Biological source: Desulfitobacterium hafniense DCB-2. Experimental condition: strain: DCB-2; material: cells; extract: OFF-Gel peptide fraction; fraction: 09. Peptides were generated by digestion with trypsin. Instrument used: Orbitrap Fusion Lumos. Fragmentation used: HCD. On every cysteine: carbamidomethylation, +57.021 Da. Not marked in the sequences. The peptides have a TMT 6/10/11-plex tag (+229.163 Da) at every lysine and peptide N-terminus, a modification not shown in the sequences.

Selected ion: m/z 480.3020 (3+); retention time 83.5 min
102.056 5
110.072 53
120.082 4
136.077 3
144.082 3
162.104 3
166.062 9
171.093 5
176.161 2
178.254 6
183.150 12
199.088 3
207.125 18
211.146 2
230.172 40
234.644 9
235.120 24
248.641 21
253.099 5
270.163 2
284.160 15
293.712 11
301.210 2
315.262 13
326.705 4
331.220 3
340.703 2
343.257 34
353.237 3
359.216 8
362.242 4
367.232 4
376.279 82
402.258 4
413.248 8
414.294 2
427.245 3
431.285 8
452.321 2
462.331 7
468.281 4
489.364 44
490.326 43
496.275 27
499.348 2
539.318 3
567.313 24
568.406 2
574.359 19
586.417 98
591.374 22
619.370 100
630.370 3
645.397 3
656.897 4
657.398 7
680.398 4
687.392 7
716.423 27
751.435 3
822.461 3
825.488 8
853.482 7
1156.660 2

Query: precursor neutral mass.
From (m/z − 1.00728) × 3 we get 1437.884 Da.

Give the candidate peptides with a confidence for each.
LFEPHPLK
Reliability: secure, 99%
Runners-up: none

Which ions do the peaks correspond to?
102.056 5 imm(E)
110.072 53 imm(H)
120.082 4 imm(F)
136.077 3 unassigned
144.082 3 unassigned
162.104 3 unassigned
166.062 9 unassigned
171.093 5 unassigned
176.161 2 unassigned
178.254 6 unassigned
183.150 12 PL-CO internal
199.088 3 unassigned
207.125 18 PH-CO internal
211.146 2 PL internal
230.172 40 tag ion
234.644 9 unassigned
235.120 24 PH internal
248.641 21 unassigned
253.099 5 unassigned
270.163 2 unassigned
284.160 15 unassigned
293.712 11 y3(2+)
301.210 2 unassigned
315.262 13 a1
326.705 4 unassigned
331.220 3 unassigned
340.703 2 unassigned
343.257 34 b1
353.237 3 unassigned
359.216 8 unassigned
362.242 4 y4(2+)
367.232 4 unassigned
376.279 82 y1
402.258 4 y5-NH3(2+)
413.248 8 unassigned
414.294 2 unassigned
427.245 3 b5(2+)
431.285 8 unassigned
452.321 2 unassigned
462.331 7 a2
468.281 4 unassigned
489.364 44 y2
490.326 43 b2
496.275 27 unassigned
499.348 2 unassigned
539.318 3 unassigned
567.313 24 unassigned
568.406 2 y3-H2O
574.359 19 unassigned
586.417 98 y3
591.374 22 a3
619.370 100 b3
630.370 3 unassigned
645.397 3 unassigned
656.897 4 unassigned
657.398 7 unassigned
680.398 4 unassigned
687.392 7 unassigned
716.423 27 b4
751.435 3 unassigned
822.461 3 unassigned
825.488 8 a5
853.482 7 b5
1156.660 2 unassigned